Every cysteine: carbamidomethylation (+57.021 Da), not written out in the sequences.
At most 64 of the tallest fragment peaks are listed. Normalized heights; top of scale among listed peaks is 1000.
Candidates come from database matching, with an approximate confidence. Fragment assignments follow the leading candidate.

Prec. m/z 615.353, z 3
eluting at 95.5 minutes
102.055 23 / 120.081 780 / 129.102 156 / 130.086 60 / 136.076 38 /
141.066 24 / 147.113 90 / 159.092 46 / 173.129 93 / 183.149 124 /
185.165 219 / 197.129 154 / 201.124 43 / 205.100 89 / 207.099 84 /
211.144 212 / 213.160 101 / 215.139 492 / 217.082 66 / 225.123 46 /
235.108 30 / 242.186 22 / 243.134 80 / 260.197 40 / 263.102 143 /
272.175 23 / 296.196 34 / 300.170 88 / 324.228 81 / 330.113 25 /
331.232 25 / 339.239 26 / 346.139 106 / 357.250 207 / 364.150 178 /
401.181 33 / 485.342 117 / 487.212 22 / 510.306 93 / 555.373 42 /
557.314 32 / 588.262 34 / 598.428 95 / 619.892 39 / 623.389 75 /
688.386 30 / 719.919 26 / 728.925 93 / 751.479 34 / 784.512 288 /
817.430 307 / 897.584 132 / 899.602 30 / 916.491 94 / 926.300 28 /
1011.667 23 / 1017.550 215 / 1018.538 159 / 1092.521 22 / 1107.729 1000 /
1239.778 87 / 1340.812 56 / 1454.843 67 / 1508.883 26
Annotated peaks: a1 102.055, immonium F 120.081, y1-18 129.102, y1-17 130.086, y1 147.113, immonium W 159.092, PL-28 internal 183.149, PL internal 211.144, a2 215.139, DT internal 217.082, b2-18 225.123, FD-28 internal 235.108, y2-18 242.186, b2 243.134, y2 260.197, FD internal 263.102, IW-28 internal 272.175, IW internal 300.170, PLI internal 324.228, y3-18 339.239, FDT-18 internal 346.139, y3 357.250, FDT internal 364.150, y4 485.342, PLIW internal 510.306, b5-18 588.262, y5 598.428, y10^2+ 619.892, PLIWL internal 623.389, y6 784.512, y7 897.584, y9 1107.729, y12 1454.843
Match: ELFDTMPLIWLKPLK
Estimated confidence: 0.99
Monoisotopic mass: 1843.0318 Da
Protein: Dynein axonemal heavy chain 7 (Dhc36C, A0A6H2EJG3)
Protein's organism: Drosophila melanogaster
Measured neutral mass: 1843.037 Da

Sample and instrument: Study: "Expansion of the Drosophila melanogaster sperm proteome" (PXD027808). Origin (species): Drosophila melanogaster. Protease: trypsin. Analysis was carried out on Q Exactive.